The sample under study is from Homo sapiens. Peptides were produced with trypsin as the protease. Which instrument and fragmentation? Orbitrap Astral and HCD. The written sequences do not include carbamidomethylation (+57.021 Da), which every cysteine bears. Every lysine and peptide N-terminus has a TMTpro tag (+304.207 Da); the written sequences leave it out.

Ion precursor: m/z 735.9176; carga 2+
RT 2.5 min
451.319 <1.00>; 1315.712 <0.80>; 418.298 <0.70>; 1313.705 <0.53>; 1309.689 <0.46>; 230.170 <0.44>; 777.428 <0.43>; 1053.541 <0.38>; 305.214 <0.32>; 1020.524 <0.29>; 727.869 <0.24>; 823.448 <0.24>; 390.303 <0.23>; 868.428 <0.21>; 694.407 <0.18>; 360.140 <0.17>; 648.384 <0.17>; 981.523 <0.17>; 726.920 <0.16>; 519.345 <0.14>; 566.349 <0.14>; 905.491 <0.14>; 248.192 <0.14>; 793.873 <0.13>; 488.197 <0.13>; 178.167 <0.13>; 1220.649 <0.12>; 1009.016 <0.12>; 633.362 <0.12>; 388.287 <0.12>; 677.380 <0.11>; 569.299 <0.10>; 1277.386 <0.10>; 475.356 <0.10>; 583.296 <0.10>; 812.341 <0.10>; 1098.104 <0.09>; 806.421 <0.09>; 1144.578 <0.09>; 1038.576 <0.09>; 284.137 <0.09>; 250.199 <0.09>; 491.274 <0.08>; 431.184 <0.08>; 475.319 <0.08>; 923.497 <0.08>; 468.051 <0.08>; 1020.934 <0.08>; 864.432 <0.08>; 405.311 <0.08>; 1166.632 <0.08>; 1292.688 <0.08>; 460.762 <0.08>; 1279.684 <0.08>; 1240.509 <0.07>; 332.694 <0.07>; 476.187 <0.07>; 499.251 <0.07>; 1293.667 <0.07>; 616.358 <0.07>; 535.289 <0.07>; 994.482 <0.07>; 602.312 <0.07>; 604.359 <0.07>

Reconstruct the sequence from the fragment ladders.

The precursor ion at m/z 735.9176 carries charge 2+, so its neutral mass is 1469.821 Da.

y series from the C-terminal end, starting value H2O + H+ (19.018):
y1 451.319: +432.301 = K(+304.21)
y2 566.349: +115.030 = D
y3 694.407: +128.058 = Q
y4 823.448: +129.041 = E
y6 1053.541: +230.093 = a gap consistent with E + T, or M + V
Taking the last y ion from MH+ leaves 417.29 = L/I with the terminal +304.21

b series from the N-terminal end, starting value H+ (1.007):
b1 418.298: +417.291 = L/I with the terminal +304.21
b2 519.345: +101.047 = T
b3 648.384: +129.039 = E
b4 777.428: +129.044 = E
b5 905.491: +128.063 = Q
b6 1020.524: +115.033 = D
How far from the last b ion to MH+ minus water? 432.29 = K(+304.21)

The matched peptide is ITEEQDK, calculated mass 1469.822 Da. Caveat: nothing in these steps tells L from I.

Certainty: 99%
Fragment annotation:
- 451.319: y1
- 566.349: y2
- 694.407: y3
- 823.448: y4
- 1053.541: y6
- 418.298: b1
- 519.345: b2
- 648.384: b3
- 777.428: b4
- 905.491: b5
- 1020.524: b6
- 677.380: y3-NH3
- 806.421: y4-NH3
- 390.303: a1
- 726.920: precursor-H2O²⁺
- 360.140: TEE internal
- 488.197: TEEQ internal
- 305.214: whole tag